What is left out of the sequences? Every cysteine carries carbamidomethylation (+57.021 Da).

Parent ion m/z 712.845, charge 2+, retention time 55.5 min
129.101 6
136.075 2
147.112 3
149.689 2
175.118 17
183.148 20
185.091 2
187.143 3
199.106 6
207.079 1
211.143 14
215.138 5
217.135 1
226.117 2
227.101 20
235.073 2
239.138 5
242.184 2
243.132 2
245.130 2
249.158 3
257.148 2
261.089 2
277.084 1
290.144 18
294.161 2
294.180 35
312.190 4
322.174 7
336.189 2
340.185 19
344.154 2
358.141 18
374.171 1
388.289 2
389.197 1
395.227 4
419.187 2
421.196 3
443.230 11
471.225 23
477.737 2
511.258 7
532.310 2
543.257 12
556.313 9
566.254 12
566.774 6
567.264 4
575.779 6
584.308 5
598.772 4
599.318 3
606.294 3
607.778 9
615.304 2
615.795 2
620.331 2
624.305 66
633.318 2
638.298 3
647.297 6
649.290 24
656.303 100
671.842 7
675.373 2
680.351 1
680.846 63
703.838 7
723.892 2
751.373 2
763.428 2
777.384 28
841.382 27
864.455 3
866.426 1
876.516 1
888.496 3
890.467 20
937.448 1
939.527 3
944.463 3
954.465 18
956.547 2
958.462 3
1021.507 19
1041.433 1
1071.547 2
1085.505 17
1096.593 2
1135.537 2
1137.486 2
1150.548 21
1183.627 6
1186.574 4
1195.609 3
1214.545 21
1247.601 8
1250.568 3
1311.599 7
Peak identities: 175.12: y1; 290.14: y2; 419.19: y3; 566.25: y4; 841.38: y6; 421.20: y6(2+); 954.47: y7; 477.74: y7(2+); 1085.51: y8; 543.26: y8(2+); 1214.55: y9; 607.78: y9(2+); 1311.60: y10; 656.30: y10(2+); 211.14: b2; 340.19: b3; 471.23: b4; 584.31: b5; 1135.54: b9; 1250.57: b10; 649.29: y5-CH4SO; 777.38: y6-CH4SO; 389.20: y6-CH4SO(2+); 890.47: y7-CH4SO; 937.45: y7-NH3; 1021.51: y8-CH4SO; 511.26: y8-CH4SO(2+); 1150.55: y9-CH4SO; 575.78: y9-CH4SO(2+); 598.77: y9-H2O(2+); 1247.60: y10-CH4SO; 624.31: y10-CH4SO(2+); 647.30: y10-H2O(2+); 322.17: b3-H2O; 1071.55: b9-CH4SO; 1186.57: b10-CH4SO; 183.15: a2; 312.19: a3; 443.23: a4; 556.31: a5; 680.85: parent-CH4SO(2+); 703.84: parent-H2O(2+); 199.11: internal-PE-CO; 217.14: internal-ML-CO; 227.10: internal-PE; 242.18: internal-LK; 245.13: internal-ML; 261.09: internal-EM; 358.14: internal-PEM; 374.17: internal-EML; 599.32: internal-PEMLK
Candidate sequences: {"LPEMLKM[Oxidation]FEDR": "secure, 99%"}
Intensity explained: 82% | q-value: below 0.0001 | From protein: Glutathione S-transferase class-mu 26 kDa isozyme (P08515) | Location: 126-136 | Precursor neutral mass: 1423.675 Da | Order not fixed by the main ion series: K6-M7

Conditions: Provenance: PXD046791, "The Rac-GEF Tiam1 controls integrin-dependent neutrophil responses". This sample is of Mus musculus origin. Sample details: material: neutrophils; treatment: fMLP; bait GST-Rac1-G15A; extract: GST-Rac1-G15A pull-down, high-pH reversed-phase fractions. Protein digestion was performed with trypsin. Run on Orbitrap Fusion Lumos, fragmented with HCD.